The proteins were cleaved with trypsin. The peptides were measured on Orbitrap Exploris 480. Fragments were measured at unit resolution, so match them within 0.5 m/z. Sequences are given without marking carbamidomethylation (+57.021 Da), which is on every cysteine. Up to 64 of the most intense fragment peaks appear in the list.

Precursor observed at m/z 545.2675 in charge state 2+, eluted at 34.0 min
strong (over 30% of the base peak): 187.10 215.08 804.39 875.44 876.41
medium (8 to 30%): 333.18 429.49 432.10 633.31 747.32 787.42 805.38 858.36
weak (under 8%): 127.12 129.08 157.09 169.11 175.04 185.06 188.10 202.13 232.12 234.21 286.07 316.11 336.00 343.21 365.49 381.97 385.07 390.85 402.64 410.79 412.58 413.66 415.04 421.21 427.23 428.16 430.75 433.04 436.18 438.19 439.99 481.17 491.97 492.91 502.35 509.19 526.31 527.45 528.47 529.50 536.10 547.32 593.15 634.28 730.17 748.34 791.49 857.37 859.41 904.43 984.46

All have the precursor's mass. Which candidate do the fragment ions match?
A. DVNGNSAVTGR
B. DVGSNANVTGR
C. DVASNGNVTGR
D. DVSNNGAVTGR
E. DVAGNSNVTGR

Answer: E

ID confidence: 99%
Assignments: y1 at 175.04; y2 at 232.12; y3 at 333.18; y4 at 432.10; y6 at 633.31; y7 at 747.32; y8 at 804.39; y8^2 at 402.64; y9 at 875.44; y9^2 at 438.19; b2 at 215.08; b3 at 286.07; b4 at 343.21; b9 at 858.36; y1-18 at 157.09; y3-17 at 316.11; y8-17 at 787.42; y9-18 at 857.37; y9-18^2 at 429.49; a2 at 187.10; y6 isotope at 634.28; y7 isotope at 748.34; y8 isotope at 805.38; b9 isotope at 859.41; y9 isotope at 876.41